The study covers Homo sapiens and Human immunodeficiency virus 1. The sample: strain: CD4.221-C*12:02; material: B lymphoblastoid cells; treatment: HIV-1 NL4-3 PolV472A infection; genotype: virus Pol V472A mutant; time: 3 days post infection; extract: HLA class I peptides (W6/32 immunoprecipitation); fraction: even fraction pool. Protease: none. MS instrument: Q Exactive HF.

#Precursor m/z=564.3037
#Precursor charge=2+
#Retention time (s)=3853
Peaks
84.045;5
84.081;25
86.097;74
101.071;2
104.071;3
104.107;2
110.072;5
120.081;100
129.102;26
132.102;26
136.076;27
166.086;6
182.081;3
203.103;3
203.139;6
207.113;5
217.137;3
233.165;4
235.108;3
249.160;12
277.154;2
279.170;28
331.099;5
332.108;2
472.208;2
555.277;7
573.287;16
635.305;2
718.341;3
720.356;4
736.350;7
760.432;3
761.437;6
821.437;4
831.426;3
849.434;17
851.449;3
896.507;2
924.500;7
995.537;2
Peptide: YIKDDTLFL
Confidence: 0.50
Could also be: YIKDDTIFI [0.50]
I/L variants: identical fragment masses.
Neutral mass: 1126.593 Da
Marked peaks, taking the likeliest candidate: 132.102: y1, 279.170: y2, 851.449: y7, 277.154: b2, 635.305: b5, 736.350: b6, 849.434: b7, 718.341: b6-H2O, 831.426: b7-H2O, 249.160: a2, 821.437: a7, 332.108: internal DDT, 84.081: imm(K-NH3), 86.097: imm(L/I), 120.081: imm(F), 136.076: imm(Y)